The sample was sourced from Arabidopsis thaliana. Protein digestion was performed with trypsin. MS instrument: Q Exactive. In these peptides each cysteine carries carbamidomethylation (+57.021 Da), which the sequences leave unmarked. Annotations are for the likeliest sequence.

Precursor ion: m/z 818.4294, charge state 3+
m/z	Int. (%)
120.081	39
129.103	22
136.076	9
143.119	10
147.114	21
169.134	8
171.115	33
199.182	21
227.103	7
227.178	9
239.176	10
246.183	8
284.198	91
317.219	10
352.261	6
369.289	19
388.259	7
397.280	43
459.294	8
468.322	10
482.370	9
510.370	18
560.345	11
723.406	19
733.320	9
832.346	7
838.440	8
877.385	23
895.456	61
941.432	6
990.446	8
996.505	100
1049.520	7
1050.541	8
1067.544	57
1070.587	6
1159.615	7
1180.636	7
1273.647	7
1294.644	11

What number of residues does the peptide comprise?
The peptide has 25 residues.

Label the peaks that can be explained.
y1: 147.114
y2: 246.183
y3: 317.219
y4: 388.259
y5: 459.294
y6: 560.345
y7: 723.406
y8: 838.440
y9: 895.456
y10: 996.505
y11: 1067.544
y12: 1180.636
b2: 171.115
b3: 284.198
b4: 397.280
b5: 510.370
b12: 1159.615
b13: 1273.647
y1-H2O: 129.103
y11-H2O: 1049.520
a2: 143.119
a4: 369.289
a5: 482.370
int. LL-CO: 199.182
int. LL: 227.178
Y immonium: 136.076

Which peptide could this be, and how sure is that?
GLLLLAEM(ox)SSAGNLATGDYTAAAVK
Confidence: confident, 99%
Also possible: none in contention

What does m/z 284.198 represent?
The peak at m/z 284.198 is the ion b3, which here means the first 3 residues (GLL), charge 1+.